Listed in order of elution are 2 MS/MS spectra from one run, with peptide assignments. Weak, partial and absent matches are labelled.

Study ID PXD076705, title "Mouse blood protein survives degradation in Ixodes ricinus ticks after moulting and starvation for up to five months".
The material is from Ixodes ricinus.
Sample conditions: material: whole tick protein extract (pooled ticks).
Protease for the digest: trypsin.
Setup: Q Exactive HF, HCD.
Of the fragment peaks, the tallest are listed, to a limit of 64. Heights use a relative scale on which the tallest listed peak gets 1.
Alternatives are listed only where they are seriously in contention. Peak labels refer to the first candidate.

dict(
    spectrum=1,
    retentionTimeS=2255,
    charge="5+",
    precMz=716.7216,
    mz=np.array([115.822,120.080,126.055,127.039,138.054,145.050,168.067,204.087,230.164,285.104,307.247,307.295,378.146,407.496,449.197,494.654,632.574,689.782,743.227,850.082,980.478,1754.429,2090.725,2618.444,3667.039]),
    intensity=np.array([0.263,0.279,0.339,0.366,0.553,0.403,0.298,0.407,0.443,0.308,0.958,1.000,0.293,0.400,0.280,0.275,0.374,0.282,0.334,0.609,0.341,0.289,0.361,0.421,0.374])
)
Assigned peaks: none made
Putative peptide: no confident match

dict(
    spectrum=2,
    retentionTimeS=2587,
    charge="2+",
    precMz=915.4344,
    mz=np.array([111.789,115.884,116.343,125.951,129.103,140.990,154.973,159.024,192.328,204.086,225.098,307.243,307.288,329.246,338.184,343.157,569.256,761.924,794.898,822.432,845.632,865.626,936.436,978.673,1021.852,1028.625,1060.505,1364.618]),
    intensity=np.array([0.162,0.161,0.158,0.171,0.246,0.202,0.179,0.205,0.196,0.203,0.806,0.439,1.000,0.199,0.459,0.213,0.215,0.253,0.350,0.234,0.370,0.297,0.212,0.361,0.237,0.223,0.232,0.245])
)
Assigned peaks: 129.103 -> y1-H2O, 225.098 -> b2, 338.184 -> b3, 936.436 -> y8, 1364.618 -> y12
Putative peptide: SHLQGELEDMSIEVDK - fairly high, 90%
Formula: C76H124N20O30S; Order not fixed by the main ion series: S1-H2, G5-E8, D9-K16